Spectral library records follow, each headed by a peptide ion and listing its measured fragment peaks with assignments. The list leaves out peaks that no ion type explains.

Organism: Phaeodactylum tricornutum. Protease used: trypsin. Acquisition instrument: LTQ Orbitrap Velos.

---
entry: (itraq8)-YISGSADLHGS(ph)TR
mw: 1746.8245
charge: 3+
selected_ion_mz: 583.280
ms2:
- [110.071, 5, "imm. H"]
- [175.118, 1, "y(1)"]
- [270.137, 3, "y(5)-H3PO4^2"]
- [276.166, 10, "y(2)"]
- [319.126, 8, "y(5)^2"]
- [326.679, 3, "y(6)-H3PO4^2"]
- [375.667, 8, "y(6)^2"]
- [402.208, 9, "y(4)-H3PO4"]
- [433.183, 2, "y(7)^2"]
- [468.270, 10, "b(1)"]
- [500.186, 3, "y(4)"]
- [512.215, 1, "y(9)^2"]
- [535.254, 3, "y(11)-H3PO4^2"]
- [539.265, 6, "y(5)-H3PO4"]
- [550.620, 100, "precursor-H3PO4^3"]
- [577.274, 6, "precursor-H2O^3"]
- [581.355, 9, "b(2)"]
- [591.793, 2, "y(12)-H3PO4^2"]
- [624.826, 3, "b(9)^2"]
- [637.241, 5, "y(5)"]
- [653.339, 2, "b(10)^2"]
- [668.387, 2, "b(3)"]
- [687.846, 6, "b(11)-H3PO4^2"]
- [767.368, 2, "y(7)-H3PO4"]
- [812.437, 3, "b(5)"]
- [865.369, 1, "y(7)"]
- [883.486, 2, "b(6)"]
- [982.467, 1, "y(10)-H3PO4"]
- [998.501, 15, "b(7)"]
- [1069.497, 2, "y(11)-H3PO4"]
- [1080.456, 1, "y(10)"]
- [1111.583, 5, "b(8)"]
Confidence in the match: high, 98%

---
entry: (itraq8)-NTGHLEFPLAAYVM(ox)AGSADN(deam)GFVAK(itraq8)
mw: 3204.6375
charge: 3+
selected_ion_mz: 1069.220
ms2:
- [451.311, 22, "y(1)"]
- [522.354, 42, "y(2)"]
- [621.420, 19, "y(3)"]
- [692.878, 54, "b(10)^2"]
- [728.397, 100, "b(11)^2"]
- [735.869, 17, "y(12)-H2O^2"]
- [744.862, 20, "y(12)^2"]
- [809.926, 61, "b(12)^2"]
- [825.512, 23, "y(5)"]
- [859.450, 59, "b(13)^2"]
- [932.982, 99, "b(14)^2"]
- [940.534, 57, "y(6)"]
- [956.507, 18, "b(6)"]
- [968.502, 85, "b(15)^2"]
- [997.015, 46, "b(16)^2"]
- [1040.523, 46, "b(17)^2"]
- [1052.037, 18, "y(18)^2"]
- [1055.562, 87, "y(7)"]
- [1063.206, 41, "precursor-H2O^3"]
- [1076.027, 26, "b(18)^2"]
- [1103.570, 39, "b(7)"]
- [1126.611, 38, "y(8)"]
- [1133.561, 39, "b(19)^2"]
- [1191.080, 25, "b(20)^2"]
- [1213.626, 33, "y(9)"]
- [1270.653, 85, "y(10)"]
- [1341.688, 58, "y(11)"]
- [1342.656, 44, "b(23)^2"]
- [1378.151, 16, "b(24)^2"]
- [1455.762, 25, "b(11)"]
- [1488.718, 42, "y(12)"]
- [1587.790, 28, "y(13)"]
Confidence in the match: high, 99%